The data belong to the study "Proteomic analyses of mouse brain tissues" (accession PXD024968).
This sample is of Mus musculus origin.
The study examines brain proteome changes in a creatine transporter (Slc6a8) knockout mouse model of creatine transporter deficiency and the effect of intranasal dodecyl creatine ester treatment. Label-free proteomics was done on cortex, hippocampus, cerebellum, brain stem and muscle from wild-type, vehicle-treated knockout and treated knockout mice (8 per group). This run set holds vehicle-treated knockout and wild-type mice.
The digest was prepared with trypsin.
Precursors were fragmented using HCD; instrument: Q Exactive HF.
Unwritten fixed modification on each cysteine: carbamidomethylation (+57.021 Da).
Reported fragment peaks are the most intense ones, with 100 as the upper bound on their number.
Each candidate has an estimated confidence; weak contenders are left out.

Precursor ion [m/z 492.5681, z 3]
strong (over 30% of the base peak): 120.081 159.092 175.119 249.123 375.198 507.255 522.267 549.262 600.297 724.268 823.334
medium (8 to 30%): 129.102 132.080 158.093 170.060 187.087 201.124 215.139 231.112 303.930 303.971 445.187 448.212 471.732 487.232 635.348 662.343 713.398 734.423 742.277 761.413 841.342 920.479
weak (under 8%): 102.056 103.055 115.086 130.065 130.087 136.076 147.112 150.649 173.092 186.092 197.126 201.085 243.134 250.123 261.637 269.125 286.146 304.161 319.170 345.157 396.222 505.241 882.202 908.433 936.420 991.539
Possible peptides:
1) EFWAADVIFAER with a sodium ion in place of a proton (+21.982 Da) (unlocalised), probability 0.90
Fragment annotation:
175.119,y1
304.161,y2
375.198,y3
522.267,y4
261.637,y4^2
635.348,y5
734.423,y6
471.732,y8^2
507.255,y9^2
600.297,y10^2
742.277,b6
841.342,b7
158.093,y1-17
286.146,y2-18
505.241,y4-17
445.187,b3-18
724.268,b6-18
823.334,b7-18
936.420,b8-18
102.056,a1
249.123,a2
173.092,int. AE-28
201.085,int. AE
120.081,imm F
159.092,imm W